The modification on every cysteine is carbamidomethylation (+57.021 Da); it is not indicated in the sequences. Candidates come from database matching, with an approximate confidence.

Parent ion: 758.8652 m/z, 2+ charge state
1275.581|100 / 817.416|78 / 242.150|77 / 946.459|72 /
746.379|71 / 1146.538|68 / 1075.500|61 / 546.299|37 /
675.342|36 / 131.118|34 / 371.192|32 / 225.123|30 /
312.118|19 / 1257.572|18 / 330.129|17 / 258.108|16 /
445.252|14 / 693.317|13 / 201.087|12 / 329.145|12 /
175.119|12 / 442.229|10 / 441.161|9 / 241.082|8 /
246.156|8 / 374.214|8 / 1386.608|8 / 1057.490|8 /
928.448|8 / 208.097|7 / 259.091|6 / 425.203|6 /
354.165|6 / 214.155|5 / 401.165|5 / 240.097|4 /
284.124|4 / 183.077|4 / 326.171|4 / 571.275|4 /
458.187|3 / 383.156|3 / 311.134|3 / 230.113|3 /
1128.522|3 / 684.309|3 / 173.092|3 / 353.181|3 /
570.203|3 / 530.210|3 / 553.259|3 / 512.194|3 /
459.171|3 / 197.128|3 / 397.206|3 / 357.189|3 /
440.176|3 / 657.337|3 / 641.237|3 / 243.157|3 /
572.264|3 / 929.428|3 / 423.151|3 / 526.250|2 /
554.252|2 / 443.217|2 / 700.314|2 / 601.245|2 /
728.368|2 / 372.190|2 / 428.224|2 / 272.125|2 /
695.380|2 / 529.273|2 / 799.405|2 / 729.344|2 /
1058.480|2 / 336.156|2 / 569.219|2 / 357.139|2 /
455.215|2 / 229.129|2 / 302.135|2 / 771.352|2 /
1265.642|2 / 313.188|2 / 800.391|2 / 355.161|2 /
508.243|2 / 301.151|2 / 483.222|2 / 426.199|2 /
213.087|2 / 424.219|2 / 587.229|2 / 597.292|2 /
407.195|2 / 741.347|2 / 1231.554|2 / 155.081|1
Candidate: LQEAEEAAETAQAR (0.99)
PTMs: none
Chemical formula: C61H101N19O26
Theoretical neutral mass: 1515.7165 Da
Precursor error: -0.4 ppm
Explained intensity: 88%
Precursor neutral mass: 1515.716 Da
Order taken from the database: L1-Q2
Labelled peaks:
155.081: int(TA-H2O)
173.092: int(TA)
175.119: y1
183.077: int(EA-H2O)
201.087: int(EA)
214.155: a2
225.123: b2-NH3
229.129: y2-NH3
230.113: int(QE-CO)
240.097: int(QE-H2O)
241.082: int(EE-H2O)
242.150: b2
246.156: y2
258.108: int(QE)
259.091: int(EE)
272.125: int(EAA)
284.124: int(AET-H2O)
301.151: int(TAQ)
302.135: int(AET)
311.134: int(QEA-H2O)
312.118: int(EAE-H2O)
329.145: int(QEA)
330.129: int(EAE)
353.181: b3-H2O
354.165: b3-NH3
357.189: y3-NH3
371.192: b3
372.190: int(TAQA)
374.214: y3
401.165: int(AEEA)
424.219: b4-H2O
425.203: b4-NH3
428.224: y4-NH3
442.229: b4
445.252: y4
458.187: int(QEAE)
459.171: int(EAEE)
529.273: y5-NH3
546.299: y5
553.259: b5-H2O
571.275: b5
657.337: y6-H2O
675.342: y6
693.317: y13-H2O++
700.314: b6
728.368: y7-H2O
746.379: y7
771.352: b7
799.405: y8-H2O
800.391: y8-NH3
817.416: y8
928.448: y9-H2O
929.428: y9-NH3
946.459: y9
1057.490: y10-H2O
1058.480: y10-NH3
1075.500: y10
1128.522: y11-H2O
1146.538: y11
1257.572: y12-H2O
1275.581: y12
1386.608: y13-NH3

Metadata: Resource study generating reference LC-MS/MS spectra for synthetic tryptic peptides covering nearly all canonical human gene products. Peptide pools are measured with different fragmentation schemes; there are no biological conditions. The sample: run type: standard. Note that fragmentation was by HCD. The sample consists of synthetic peptides.